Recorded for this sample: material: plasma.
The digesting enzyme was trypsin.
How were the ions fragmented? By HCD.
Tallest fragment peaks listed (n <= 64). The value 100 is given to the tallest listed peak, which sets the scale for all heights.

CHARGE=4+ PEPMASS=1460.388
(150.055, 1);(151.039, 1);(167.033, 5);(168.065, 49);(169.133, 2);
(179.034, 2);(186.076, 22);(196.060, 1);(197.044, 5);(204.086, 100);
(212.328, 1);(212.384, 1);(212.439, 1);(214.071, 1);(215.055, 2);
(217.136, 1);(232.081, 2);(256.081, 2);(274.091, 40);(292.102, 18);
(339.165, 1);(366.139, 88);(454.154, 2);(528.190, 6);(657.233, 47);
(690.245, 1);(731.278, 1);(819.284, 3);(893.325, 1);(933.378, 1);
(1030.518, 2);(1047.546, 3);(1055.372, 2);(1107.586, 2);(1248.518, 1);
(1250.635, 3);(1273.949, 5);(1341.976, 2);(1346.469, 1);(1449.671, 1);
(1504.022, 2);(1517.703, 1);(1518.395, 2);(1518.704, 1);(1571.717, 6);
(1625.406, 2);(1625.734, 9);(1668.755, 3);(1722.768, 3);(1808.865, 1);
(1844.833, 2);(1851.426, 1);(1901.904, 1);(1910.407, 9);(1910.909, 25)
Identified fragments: none made
Best match: unassigned